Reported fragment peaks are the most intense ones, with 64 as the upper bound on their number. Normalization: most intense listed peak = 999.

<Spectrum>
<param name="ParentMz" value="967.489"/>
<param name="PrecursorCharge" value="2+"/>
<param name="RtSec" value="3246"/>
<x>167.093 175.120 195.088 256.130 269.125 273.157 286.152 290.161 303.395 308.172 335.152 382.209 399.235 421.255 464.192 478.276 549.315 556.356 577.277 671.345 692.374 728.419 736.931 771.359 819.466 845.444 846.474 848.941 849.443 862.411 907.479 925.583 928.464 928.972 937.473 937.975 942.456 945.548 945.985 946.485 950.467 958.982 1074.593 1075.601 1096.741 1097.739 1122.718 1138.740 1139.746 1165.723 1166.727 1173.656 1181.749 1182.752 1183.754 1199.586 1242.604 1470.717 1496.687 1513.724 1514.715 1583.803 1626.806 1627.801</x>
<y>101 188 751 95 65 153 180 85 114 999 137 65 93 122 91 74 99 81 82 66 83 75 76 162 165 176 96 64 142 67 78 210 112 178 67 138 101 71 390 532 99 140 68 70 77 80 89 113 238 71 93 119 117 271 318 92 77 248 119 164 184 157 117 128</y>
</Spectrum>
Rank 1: GHLIGAE(cam)SNVKGHLEC(cam)R (prob. 65%); else GHLIGAESNVK(cam)GHLEC(cam)R (prob. 20%); else GHLIGAESNVKGH(cam)LEC(cam)R (prob. 5%)
Fragment assignments, assuming the first: y1 at 175.120, y2 at 335.152, y3 at 464.192, y4 at 577.277, y6 at 771.359, y10 at 1199.586, y13 at 1513.724, y14 at 1626.806, b2 at 195.088, b3 at 308.172, b4 at 421.255, b5 at 478.276, b6 at 549.315, y13-NH3 at 1496.687, b3-H2O at 290.161, a2 at 167.093, parent-NH3^2 at 958.982, int. NVKG at 399.235, y13 iso1 at 1514.715, y14 iso1 at 1627.801

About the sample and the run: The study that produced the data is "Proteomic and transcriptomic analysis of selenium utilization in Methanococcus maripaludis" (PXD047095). The sample analysed here came from Methanococcus maripaludis. The sample was digested using trypsin. The spectra come from Q Exactive, and fragmentation was by HCD.